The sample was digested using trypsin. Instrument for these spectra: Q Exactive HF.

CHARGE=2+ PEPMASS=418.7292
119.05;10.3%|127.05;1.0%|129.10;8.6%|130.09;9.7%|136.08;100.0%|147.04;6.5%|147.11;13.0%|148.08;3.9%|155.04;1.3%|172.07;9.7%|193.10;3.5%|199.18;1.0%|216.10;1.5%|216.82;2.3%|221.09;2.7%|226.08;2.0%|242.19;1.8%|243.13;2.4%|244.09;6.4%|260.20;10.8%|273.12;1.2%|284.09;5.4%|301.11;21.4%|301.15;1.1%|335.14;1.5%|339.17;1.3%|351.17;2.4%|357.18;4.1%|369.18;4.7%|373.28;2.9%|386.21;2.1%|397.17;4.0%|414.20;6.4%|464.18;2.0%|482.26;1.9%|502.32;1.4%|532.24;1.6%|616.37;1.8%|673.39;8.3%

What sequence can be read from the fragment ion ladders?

The precursor appears at m/z 418.7292 with charge 2+; its neutral mass is 835.444 Da.

From the C-terminus, the y series, with water plus one proton (19.018) as its origin:
y1 147.11: +128.09 = K
y2 260.20: +113.09 = L/I
y3 373.28: +113.08 = L/I
y4 502.32: +129.04 = E
y5 616.37: +114.05 = N
y6 673.39: +57.02 = G
The whole peptide (MH+) lies 163.06 above the last y ion, matching Y

b ions: N-terminus first, starting mass one proton (1.007):
b2 221.09: +220.08 = a gap that could be G + Y
b3 335.14: +114.05 = N
b4 464.18: +129.04 = E
Remaining mass between the last b ion and MH+ - H2O: 354.26 = residues not identified by this step

The match is the peptide YGNEILK. Its calculated mass is 835.444 Da. Telling L from I takes more than these masses.

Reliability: 99%
Marked peaks:
| m/z | ion |
|---|---|
| 147.11 | y1 |
| 260.20 | y2 |
| 373.28 | y3 |
| 502.32 | y4 |
| 616.37 | y5 |
| 673.39 | y6 |
| 221.09 | b2 |
| 335.14 | b3 |
| 464.18 | b4 |
| 129.10 | y1-H2O |
| 130.09 | y1-NH3 |
| 242.19 | y2-H2O |
| 193.10 | a2 |
| 172.07 | int(GN) |
| 216.10 | int(NE-CO) |
| 226.08 | int(NE-H2O) |
| 243.13 | int(EI) |
| 244.09 | int(NE) |
| 301.11 | int(GNE) |
| 339.17 | int(NEI-H2O) |
| 357.18 | int(NEI) |
| 414.20 | int(GNEI) |
| 136.08 | Imm-Y |